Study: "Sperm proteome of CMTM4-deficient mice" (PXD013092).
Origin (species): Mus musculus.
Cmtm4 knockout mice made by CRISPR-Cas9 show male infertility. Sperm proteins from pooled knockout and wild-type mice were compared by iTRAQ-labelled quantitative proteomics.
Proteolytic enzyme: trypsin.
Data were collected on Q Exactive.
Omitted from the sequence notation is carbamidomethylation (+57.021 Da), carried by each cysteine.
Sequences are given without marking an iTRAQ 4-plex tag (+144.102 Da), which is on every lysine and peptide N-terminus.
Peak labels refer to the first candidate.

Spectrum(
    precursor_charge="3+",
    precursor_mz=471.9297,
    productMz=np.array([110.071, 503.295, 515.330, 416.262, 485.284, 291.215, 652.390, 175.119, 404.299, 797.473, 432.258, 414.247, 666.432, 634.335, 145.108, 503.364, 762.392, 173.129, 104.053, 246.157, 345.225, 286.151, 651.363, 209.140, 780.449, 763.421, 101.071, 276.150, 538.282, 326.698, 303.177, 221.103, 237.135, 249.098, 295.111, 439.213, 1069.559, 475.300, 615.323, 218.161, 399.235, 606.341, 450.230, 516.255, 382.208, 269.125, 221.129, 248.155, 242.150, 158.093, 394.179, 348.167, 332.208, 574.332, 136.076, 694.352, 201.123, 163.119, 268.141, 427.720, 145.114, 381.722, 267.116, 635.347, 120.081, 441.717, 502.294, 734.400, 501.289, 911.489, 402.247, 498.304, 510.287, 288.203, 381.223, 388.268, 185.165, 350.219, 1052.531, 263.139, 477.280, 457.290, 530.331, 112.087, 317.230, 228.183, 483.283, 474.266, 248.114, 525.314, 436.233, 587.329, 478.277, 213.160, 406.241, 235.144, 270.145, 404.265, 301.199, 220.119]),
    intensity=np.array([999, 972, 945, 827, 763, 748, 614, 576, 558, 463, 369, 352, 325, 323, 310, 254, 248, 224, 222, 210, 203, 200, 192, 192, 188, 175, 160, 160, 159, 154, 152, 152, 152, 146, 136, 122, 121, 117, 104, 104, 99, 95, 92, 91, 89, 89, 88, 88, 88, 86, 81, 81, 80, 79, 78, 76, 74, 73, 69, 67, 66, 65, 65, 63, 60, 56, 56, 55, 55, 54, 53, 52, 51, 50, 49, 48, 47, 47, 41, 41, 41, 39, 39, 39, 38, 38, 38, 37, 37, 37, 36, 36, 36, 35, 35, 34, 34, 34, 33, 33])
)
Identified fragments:
- 175.119: y1
- 303.177: y2
- 416.262: y3
- 515.330: y4
- 652.390: y5
- 326.698: y5++
- 780.449: y6
- 911.489: y7
- 1069.559: y9
- 246.157: b1
- 345.225: b2
- 432.258: b3
- 503.295: b4
- 634.335: b5
- 762.392: b6
- 450.230: b7++
- 158.093: y1-NH3
- 286.151: y2-NH3
- 399.235: y3-NH3
- 498.304: y4-NH3
- 763.421: y6-NH3
- 1052.531: y9-NH3
- 414.247: b3-H2O
- 485.284: b4-H2O
- 441.717: b7-NH3++
- 218.161: a1
- 317.230: a2
- 404.265: a3
- 475.300: a4
- 606.341: a5
- 734.400: a6
- 185.165: int. VL-CO
- 209.140: int. HV-CO
- 213.160: int. VL
- 237.135: int. HV
- 242.150: int. LQ
- 350.219: int. HVL
- 478.277: int. QHVL
- 101.071: Q immonium
- 104.053: M immonium
- 110.071: H immonium
- 112.087: R-NH3 immonium
- 145.108: cleaved tag
ID: TVSAMQHVLQR, probability 99%
Calculated mass: 1412.7680 Da | Mass error: -0.5 ppm | From protein: Pyridoxal kinase (Pdxk, Q8K183) | Position in protein: 259-269 | Organism: Mus musculus | Neutral mass: 1412.767 Da | Stretches of unproven order: none